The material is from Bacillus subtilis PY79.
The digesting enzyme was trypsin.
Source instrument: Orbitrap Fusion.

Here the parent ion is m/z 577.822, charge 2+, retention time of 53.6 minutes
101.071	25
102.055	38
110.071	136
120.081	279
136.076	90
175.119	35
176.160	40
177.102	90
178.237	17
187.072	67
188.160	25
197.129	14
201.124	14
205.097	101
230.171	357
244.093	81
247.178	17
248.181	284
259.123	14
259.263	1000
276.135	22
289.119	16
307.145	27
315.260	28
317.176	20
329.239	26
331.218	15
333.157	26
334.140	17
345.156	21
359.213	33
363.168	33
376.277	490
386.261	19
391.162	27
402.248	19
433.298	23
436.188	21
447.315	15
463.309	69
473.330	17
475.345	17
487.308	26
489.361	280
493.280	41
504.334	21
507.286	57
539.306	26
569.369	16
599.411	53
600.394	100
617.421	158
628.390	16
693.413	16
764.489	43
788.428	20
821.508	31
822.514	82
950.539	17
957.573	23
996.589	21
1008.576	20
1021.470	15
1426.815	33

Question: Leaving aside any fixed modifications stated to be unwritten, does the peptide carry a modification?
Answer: Yes. The peptide carries the following: a TMT 6/10/11-plex tag on K8.

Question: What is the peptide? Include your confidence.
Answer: FGEGFQLK[TMT6plex] (confidence 99%)

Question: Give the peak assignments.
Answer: 101.071 = immonium Q; 102.055 = immonium E; 120.081 = immonium F; 177.102 = a2+; 205.097 = b2+; 230.171 = whole tag; 244.093 = int GEG; 333.157 = int GFQ; 334.140 = b3+; 363.168 = a4+; 376.277 = y1+; 391.162 = b4+; 489.361 = y2+; 599.411 = y3-H2O+; 600.394 = y3-NH3+; 617.421 = y3+; 764.489 = y4+; 821.508 = y5+